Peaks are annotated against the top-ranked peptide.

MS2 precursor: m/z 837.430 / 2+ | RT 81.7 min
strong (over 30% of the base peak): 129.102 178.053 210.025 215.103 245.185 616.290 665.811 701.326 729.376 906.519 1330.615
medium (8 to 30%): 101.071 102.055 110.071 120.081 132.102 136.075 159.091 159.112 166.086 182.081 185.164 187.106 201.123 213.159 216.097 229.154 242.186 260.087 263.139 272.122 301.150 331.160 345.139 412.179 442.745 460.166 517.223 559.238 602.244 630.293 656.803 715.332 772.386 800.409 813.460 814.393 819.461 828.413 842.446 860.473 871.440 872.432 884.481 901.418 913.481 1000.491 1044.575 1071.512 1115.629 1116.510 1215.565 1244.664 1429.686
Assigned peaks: 132.102 (y1); 245.185 (y2); 860.473 (y8); 1044.575 (y10); 1115.629 (y11); 1244.664 (y12); 215.103 (b2); 559.238 (b5); 814.393 (b8); 1071.512 (b10); 1215.565 (b12); 1330.615 (b13); 665.811 (b13++); 1429.686 (b14); 715.332 (b14++); 842.446 (y8-H2O); 412.179 (b4-H2O); 656.803 (b13-H2O++); 187.106 (a2); 828.413 (p-H2O++); 260.087 (int(SGD)); 272.122 (int(EAA)); 345.139 (int(SQE)); 460.166 (int(DSQE)); 101.071 (Imm-Q); 102.055 (Imm-E)
Sequence: VDSQEAALKESGDVLL
Estimated confidence: very strong
Modified residues: none
Elemental formula: C71H120N18O28
Monoisotopic mass: 1672.8519 Da
Intensity explained: 41%
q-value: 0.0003
From protein: Ketimine reductase mu-crystallin (CRYM, Q14894)
Residues: 248-263
Order not shown by the fragments: V1-D2, S3-Q4, A7-L8, K9-E10, S11-G12

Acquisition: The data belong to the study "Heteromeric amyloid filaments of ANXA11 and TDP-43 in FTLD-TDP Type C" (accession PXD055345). Source species: Homo sapiens. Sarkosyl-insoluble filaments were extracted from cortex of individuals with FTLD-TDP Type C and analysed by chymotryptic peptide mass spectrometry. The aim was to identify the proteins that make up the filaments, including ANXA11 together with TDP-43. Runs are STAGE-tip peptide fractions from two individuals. Sample details: material: prefrontal cortex, sarkosyl-insoluble filament extract; clinical group: FTLD-TDP type C; extract: sarkosyl-insoluble, chymotrypsin digest; fraction: 1. Proteins were proteolysed with chymotrypsin. Spectra were recorded on Q Exactive Plus using HCD fragmentation.